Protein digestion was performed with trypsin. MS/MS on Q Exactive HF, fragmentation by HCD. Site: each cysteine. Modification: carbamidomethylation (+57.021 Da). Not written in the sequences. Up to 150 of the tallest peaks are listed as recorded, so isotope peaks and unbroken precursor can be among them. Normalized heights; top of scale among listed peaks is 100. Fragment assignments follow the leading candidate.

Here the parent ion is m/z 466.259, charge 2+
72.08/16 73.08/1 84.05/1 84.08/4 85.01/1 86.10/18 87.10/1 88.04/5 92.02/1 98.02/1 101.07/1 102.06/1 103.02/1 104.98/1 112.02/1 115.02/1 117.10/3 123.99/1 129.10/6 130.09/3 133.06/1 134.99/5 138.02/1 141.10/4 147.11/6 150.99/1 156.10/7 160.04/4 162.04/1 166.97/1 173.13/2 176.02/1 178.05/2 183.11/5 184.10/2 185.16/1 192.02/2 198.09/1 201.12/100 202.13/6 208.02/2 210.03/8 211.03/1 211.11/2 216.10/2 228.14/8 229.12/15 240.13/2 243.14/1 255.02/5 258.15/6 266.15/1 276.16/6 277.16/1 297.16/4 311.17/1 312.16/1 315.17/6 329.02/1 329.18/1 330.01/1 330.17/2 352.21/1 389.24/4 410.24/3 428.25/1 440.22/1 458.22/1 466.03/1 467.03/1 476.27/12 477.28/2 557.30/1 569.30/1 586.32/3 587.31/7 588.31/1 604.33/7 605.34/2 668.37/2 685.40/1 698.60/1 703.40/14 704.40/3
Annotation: y1 +K = 147.11; y2 +E = 276.16; y3 +L = 389.24; y4 +S = 476.27; y5 +Q = 604.33; y6 +V = 703.40; y6++ = 352.21; b2 +DI = 229.12; y1-H2O = 129.10; y1-NH3 = 130.09; y2-H2O = 258.15; y5-H2O = 586.32; y5-NH3 = 587.31; y6-H2O = 685.40; b2-H2O = 211.11; a1 = 88.04; a2 = 201.12; int. QS-H2O = 198.09; int. QS = 216.10; int. VQ = 228.14; int. LE = 243.14; int. VQS-H2O = 297.16; int. QSL-H2O = 311.17; int. SLE-H2O = 312.16; int. VQS = 315.17; int. QSL = 329.18; int. SLE = 330.17; int. IVQS = 428.25; int. QSLE = 458.22; imm. V = 72.08; imm. E-H2O = 84.05; imm. K-NH3 = 84.08; imm. L/I = 86.10; imm. Q = 101.07; imm. E = 102.06; imm. V iso1 = 73.08; imm. L/I iso1 = 87.10; a2 iso1 = 202.13; y2 iso1 = 277.16; y4 iso1 = 477.28; y5-NH3 iso1 = 588.31; y5 iso1 = 605.34; y6 iso1 = 704.40
Candidate peptides:
1. DIVQSLEK, secure, 99%
Elemental formula: C40H70N10O15 | Bond coverage: 6 of 7 | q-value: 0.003 | Cleavage: one end was not made by the enzyme | Order not shown by the fragments: D1-I2